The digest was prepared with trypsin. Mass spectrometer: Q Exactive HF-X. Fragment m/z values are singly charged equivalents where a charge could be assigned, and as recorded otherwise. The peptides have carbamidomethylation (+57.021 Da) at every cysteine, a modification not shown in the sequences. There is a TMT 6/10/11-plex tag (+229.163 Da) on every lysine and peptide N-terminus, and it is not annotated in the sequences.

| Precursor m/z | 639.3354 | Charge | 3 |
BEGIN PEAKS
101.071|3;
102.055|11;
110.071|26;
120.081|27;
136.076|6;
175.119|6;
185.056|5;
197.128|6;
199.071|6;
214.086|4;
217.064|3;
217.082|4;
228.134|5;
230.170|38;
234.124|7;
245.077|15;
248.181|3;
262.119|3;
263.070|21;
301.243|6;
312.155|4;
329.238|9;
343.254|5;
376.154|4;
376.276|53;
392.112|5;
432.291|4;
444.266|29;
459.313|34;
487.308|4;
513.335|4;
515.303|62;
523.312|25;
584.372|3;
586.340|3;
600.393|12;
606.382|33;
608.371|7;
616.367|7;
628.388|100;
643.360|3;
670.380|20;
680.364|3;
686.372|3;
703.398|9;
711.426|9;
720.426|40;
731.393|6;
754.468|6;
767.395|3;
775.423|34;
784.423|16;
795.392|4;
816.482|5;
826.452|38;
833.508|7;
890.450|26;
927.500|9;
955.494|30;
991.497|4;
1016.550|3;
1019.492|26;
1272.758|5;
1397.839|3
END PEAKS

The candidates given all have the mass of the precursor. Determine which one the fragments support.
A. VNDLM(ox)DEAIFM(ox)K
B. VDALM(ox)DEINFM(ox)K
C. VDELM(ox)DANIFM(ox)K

Answer: B (VDALM(ox)DEINFM(ox)K).

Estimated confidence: 0.99
Assignments: 376.28 (y1); 523.31 (y2); 670.38 (y3); 784.42 (y4); 329.24 (b1); 444.27 (b2); 515.30 (b3); 628.39 (b4); 775.42 (b5); 890.45 (b6); 1019.49 (b7); 459.31 (y2-CH4SO); 606.38 (y3-CH4SO); 720.43 (y4-CH4SO); 767.40 (y4-NH3); 833.51 (y5-CH4SO); 711.43 (b5-CH4SO); 826.45 (b6-CH4SO); 955.49 (b7-CH4SO); 301.24 (a1); 487.31 (a3); 600.39 (a4); 991.50 (a7); 217.08 (int. DE-CO); 228.13 (int. IN); 234.12 (int. NF-CO); 245.08 (int. DE); 262.12 (int. NF); 263.07 (int. M(ox)D); 376.15 (int. LM(ox)D); 392.11 (int. M(ox)DE); 102.06 (imm. E); 120.08 (imm. F); 230.17 (intact tag)